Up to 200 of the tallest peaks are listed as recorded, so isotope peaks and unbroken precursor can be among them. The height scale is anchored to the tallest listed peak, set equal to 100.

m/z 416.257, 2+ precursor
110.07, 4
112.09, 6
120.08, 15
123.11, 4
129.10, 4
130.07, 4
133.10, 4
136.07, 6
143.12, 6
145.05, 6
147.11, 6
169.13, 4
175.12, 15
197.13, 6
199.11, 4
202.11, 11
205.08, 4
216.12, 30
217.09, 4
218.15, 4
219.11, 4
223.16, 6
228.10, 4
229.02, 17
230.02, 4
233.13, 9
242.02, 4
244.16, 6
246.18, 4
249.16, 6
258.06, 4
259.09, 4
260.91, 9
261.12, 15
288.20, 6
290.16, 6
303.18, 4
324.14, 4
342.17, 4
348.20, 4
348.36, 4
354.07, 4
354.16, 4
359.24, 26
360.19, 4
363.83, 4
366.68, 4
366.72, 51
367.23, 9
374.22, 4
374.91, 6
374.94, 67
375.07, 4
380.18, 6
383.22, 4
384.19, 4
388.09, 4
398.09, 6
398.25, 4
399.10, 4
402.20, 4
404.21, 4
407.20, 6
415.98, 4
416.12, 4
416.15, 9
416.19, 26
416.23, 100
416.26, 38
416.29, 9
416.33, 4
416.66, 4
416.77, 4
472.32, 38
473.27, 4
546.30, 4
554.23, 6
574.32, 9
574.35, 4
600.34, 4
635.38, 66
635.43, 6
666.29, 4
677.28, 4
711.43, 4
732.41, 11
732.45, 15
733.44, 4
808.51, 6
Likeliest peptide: VPYIAIR
Confidence: 0.99
Alternatives: none close
Bond coverage: 6 of 6
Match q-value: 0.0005
Residues the ladder does not order: none
Matched peaks:
175.12  y1
197.13  b2
288.20  y2
359.24  y3
360.19  b3
366.72  y6 2+
367.23  y6 2+ M+1
416.26  p 2+
472.32  y4
473.27  b4
635.38  y5
732.45  y6

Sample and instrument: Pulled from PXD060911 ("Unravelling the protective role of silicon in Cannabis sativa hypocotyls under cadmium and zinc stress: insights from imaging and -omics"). The sample was prepared from Cannabis sativa. Sample details: material: hypocotyl; treatment: cadmium + silicon. Peptides were produced with trypsin as the protease. These are CID spectra acquired on TripleTOF 6600.